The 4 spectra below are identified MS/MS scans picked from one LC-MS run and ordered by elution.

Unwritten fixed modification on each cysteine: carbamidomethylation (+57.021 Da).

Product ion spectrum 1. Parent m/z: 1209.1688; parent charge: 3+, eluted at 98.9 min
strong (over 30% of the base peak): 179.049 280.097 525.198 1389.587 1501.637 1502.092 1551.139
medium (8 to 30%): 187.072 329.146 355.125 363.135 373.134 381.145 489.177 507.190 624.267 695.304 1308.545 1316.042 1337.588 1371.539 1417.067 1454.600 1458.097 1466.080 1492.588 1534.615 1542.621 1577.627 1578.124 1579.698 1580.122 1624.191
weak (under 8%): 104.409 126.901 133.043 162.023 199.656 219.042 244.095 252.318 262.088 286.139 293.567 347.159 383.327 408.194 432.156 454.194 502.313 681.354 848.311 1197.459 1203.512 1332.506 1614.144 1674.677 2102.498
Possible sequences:
- EGGEVSCEPSSCGPHETCRPSGGSLGCVAVGSTTC [0.90]
PTMs: only the fixed ones
Monoisotopic mass: 3624.4644 Da
Measured neutral mass: 3624.485 Da
Order not fixed by the main ion series: E1-G2, S6-E8, P9-V28, G31-S32
Peak identities: 133.043: Imm-C(cam) | 179.049: y1+ | 187.072: b2+ | 244.095: b3+ | 262.088: y2-H2O+ | 280.097: y2+ | 286.139: internal-GEV | 347.159: internal-GSTT | 355.125: b4-H2O+ | 363.135: y3-H2O+ | 373.134: b4+ | 381.145: y3+ | 432.156: internal-PSSC | 454.194: b5-H2O+ | 489.177: internal-PSSCG | 507.190: y5-H2O+ | 525.198: y5+ | 624.267: y6+ | 695.304: y7+ | 848.311: b8+ | 1389.587: y27++ | 1466.080: b28++ | 1492.588: b29-H2O++ | 1542.621: b30-NH3++ | 1551.139: b30++ | 1577.627: y30++ | 1578.124: y30++ isotope

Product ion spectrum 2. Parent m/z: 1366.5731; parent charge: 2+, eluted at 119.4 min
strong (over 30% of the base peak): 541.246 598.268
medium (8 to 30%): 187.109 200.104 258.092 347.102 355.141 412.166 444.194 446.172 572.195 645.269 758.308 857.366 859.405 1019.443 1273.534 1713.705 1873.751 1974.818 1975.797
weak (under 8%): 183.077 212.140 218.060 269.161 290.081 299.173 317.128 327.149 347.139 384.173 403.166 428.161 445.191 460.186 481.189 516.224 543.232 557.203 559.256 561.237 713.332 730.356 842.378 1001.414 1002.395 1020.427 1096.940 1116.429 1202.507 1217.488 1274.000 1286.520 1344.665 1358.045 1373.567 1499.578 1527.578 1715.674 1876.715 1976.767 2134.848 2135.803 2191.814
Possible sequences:
- AQVGCEITCPENSHYEVCGPPCPA [0.99]
PTMs: only the fixed ones
Monoisotopic mass: 2731.1135 Da
Measured neutral mass: 2731.132 Da
Order not fixed by the main ion series: A1-Q2, G4-C5, I7-T8, P10-N12, H14-E16, P23-A24
Peak identities: 183.077: b2-NH3+ | 187.109: y2+ | 200.104: b2+ | 218.060: internal-GC | 258.092: internal-CP | 290.081: internal-CE | 299.173: b3+ | 317.128: internal-VGC | 347.102: internal-GCE | 347.139: y3+ | 403.166: internal-CEI | 412.166: internal-CGPP | 444.194: y4+ | 445.191: internal-QVGC | 446.172: internal-VGCE | 460.186: internal-GCEI | 516.224: b5+ | 541.246: y5+ | 598.268: y6+ | 645.269: b6+ | 758.308: y7+ | 842.378: b8-NH3+ | 857.366: y8+ | 859.405: b8+ | 1001.414: b9-H2O+ | 1002.395: b9-NH3+ | 1019.443: b9+ | 1217.488: y21++ | 1273.534: b22++ | 1286.520: y11+ | 1358.045: precursor-NH3++ | 1373.567: y12+ | 1713.705: y15+ | 1873.751: y16+ | 1974.818: b17+ | 2134.848: b18+

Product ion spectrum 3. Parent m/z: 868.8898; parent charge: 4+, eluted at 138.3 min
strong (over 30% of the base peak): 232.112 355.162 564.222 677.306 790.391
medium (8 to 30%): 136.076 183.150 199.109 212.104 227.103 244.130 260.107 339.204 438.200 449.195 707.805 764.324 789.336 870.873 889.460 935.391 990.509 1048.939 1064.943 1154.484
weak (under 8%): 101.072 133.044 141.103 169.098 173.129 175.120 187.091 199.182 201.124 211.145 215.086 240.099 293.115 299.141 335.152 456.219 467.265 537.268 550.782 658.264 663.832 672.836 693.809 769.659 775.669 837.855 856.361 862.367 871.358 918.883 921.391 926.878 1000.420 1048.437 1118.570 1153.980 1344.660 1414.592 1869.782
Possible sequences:
- CVPIQQCGCYHNGVYYEPEQTVLIDNCR [0.90]
PTMs: only the fixed ones
Monoisotopic mass: 3471.5105 Da
Measured neutral mass: 3471.530 Da
Order not fixed by the main ion series: C1-V2, P3-Y15, P18-E19
Peak identities: 101.072: Imm-Q | 133.044: a1+ | 136.076: Imm-Y | 173.129: internal-TV-CO | 175.120: y1+ | 183.150: internal-PI-CO | 199.109: internal-EP-CO | 201.124: internal-TV | 211.145: internal-PI | 227.103: internal-EP | 232.112: a2+ | 260.107: b2+ | 293.115: internal-YE | 335.152: y2+ | 339.204: internal-PIQ | 355.162: internal-PEQ | 449.195: y3+ | 467.265: internal-PIQQ | 550.782: y9-H2O++ | 564.222: y4+ | 663.832: y11-H2O++ | 672.836: y11++ | 677.306: y5+ | 790.391: y6+ | 889.460: y7+ | 918.883: b15++ | 990.509: y8+ | 1000.420: b16++ | 1064.943: b17++ | 1118.570: y9+ | 1344.660: y11+

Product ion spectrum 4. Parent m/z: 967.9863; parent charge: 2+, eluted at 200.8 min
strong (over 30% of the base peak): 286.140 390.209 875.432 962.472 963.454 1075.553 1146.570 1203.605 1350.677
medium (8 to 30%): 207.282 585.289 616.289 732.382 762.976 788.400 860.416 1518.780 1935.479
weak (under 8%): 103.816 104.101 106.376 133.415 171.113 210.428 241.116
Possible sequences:
- N[+0.9840]GLIDAFGALSSGNGAVSQR [0.90]
PTMs: deamidation on N1
Monoisotopic mass: 1933.9494 Da
Measured neutral mass: 1933.958 Da
Order not fixed by the main ion series: N1-L3, I4-A6, G13-V17, S18-R20
Peak identities: 171.113: internal-GL | 286.140: b3+ | 390.209: y3+ | 585.289: b6+ | 788.400: y8+ | 860.416: b9+ | 875.432: y9+ | 962.472: y10+ | 1075.553: y11+ | 1146.570: y12+ | 1203.605: y13+ | 1350.677: y14+

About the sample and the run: Source species: Homo sapiens. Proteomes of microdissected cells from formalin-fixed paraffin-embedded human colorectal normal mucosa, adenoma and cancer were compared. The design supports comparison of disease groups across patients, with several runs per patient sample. Conditions of this sample: material: colorectal tissue, microdissected cells (FFPE); clinical group: adenoma. Which fragmentation method? HCD.